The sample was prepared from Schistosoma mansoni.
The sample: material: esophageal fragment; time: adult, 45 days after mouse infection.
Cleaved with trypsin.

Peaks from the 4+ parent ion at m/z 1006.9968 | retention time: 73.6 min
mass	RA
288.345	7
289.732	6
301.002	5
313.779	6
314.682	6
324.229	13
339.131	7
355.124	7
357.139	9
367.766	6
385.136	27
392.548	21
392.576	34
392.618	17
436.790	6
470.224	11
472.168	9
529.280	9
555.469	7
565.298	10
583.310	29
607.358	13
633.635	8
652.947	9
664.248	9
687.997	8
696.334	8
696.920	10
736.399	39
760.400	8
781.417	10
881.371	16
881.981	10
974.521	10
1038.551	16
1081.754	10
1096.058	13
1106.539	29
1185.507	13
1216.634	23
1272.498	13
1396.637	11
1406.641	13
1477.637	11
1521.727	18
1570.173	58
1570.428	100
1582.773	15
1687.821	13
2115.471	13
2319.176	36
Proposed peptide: DGSPILMSPDGDYFVIQDQGQSLTVVRPTGDEVGIYR
Reliability: 60%
Lower-ranked matches: nothing close
Precursor neutral mass: 4023.958 Da
Peak assignments: y6 736.399, y10 1106.539, b6 583.310, PDGD internal 385.136, b12 1185.507, y5 607.358, PIL internal 324.229, b14-H2O 1477.637, b5 470.224, b6-H2O 565.298, y14^2+ 781.417, b4 357.139, b7-H2O 696.334, b4-H2O 339.131